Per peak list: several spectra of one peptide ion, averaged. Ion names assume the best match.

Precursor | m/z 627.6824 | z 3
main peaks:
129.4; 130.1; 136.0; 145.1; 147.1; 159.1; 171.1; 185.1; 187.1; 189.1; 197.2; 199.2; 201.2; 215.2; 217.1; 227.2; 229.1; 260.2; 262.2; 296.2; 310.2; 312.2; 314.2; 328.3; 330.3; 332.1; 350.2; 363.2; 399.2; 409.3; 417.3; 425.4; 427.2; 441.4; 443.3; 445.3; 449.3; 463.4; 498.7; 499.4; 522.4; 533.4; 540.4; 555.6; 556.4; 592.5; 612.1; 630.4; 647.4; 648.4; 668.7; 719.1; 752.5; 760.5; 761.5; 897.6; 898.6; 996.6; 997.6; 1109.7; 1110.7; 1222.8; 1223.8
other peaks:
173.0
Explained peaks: [(332.1, "b3"), (897.6, "y8"), (996.6, "y9"), (1109.7, "y10"), (647.4, "y6"), (217.1, "b2"), (760.5, "y7"), (612.1, "y11 2+"), (1222.8, "y11"), (719.1, "y13 2+"), (189.1, "a2"), (555.6, "y10 2+"), (449.3, "y8 2+"), (199.2, "b2-H2O"), (898.6, "y8 iso1"), (997.6, "y9 iso1"), (1110.7, "y10 iso1"), (363.2, "y3"), (314.2, "b3-H2O"), (147.1, "y1"), (668.7, "y12 2+"), (498.7, "y9 2+"), (533.4, "y5"), (761.5, "y7 iso1"), (427.2, "b4-H2O"), (1223.8, "y11 iso1"), (445.3, "b4"), (417.3, "a4"), (262.2, "y2"), (630.4, "y6-NH3"), (443.3, "b8 2+"), (648.4, "y6 iso1")]
Peptide candidates:
1. TDDITIILVHINGLTDK (0.99)
Intensity explained: 61%

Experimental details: Sample from Zea mays. MS2 fragmentation method: HCD. The fragment scans are low resolution (about ±0.5 m/z).